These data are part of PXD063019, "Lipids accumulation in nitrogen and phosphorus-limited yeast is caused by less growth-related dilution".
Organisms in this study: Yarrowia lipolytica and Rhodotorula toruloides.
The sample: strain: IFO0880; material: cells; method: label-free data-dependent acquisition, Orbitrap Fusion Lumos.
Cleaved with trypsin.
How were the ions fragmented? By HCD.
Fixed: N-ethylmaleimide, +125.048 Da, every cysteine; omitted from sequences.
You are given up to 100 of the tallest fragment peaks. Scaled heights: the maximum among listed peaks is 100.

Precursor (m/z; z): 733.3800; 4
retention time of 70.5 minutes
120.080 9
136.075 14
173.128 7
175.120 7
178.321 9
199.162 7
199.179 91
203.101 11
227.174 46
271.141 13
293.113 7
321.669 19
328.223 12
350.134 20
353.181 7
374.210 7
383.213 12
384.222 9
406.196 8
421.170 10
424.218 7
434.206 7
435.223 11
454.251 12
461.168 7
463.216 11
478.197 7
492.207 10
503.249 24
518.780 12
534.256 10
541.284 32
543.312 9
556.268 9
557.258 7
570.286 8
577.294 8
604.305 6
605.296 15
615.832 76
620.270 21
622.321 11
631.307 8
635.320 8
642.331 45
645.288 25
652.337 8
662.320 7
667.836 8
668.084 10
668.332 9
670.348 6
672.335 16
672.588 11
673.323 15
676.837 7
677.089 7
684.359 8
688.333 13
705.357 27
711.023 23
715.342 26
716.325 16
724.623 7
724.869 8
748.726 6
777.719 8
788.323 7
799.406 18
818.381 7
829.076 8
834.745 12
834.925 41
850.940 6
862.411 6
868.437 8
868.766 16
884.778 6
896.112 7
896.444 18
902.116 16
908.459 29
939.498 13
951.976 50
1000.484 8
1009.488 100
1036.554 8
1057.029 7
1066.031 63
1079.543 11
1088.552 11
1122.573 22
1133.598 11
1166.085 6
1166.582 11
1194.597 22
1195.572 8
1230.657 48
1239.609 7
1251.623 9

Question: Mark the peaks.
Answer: 175.120 = y1, 383.213 = y3, 454.251 = y4, 541.284 = y5, 271.141 = y5++, 642.331 = y6, 321.669 = y6++, 939.498 = y9, 1036.554 = y10, 518.780 = y10++, 1133.598 = y11, 1230.657 = y12, 615.832 = y12++, 684.359 = y13++, 799.406 = y15++, 834.925 = y16++, 908.459 = y17++, 951.976 = y18++, 1009.488 = y19++, 673.323 = y19+++, 1066.031 = y20++, 711.023 = y20+++, 1122.573 = y21++, 1166.085 = y22++, 777.719 = y22+++, 1194.597 = y23++, 1251.623 = y24++, 834.745 = y24+++, 868.437 = y25+++, 902.116 = y26+++, 676.837 = y26++++, 227.174 = b2, 328.223 = b3, 543.312 = b5, 1088.552 = b21++, 1000.484 = y19-H2O++, 1057.029 = y20-H2O++, 1079.543 = b21-H2O++, 199.179 = a2, 203.101 = TT internal, 350.134 = DSF internal, 421.170 = DSFA internal, 463.216 = LDSF internal, 120.080 = immonium F, 677.089 = y26++++ 13C, 868.766 = y25+++ 13C, 1166.582 = y22++ 13C

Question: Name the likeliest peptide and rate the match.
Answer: LITTNGSLLDSFAETHPPPPSITSAAHR
Confidence: 99%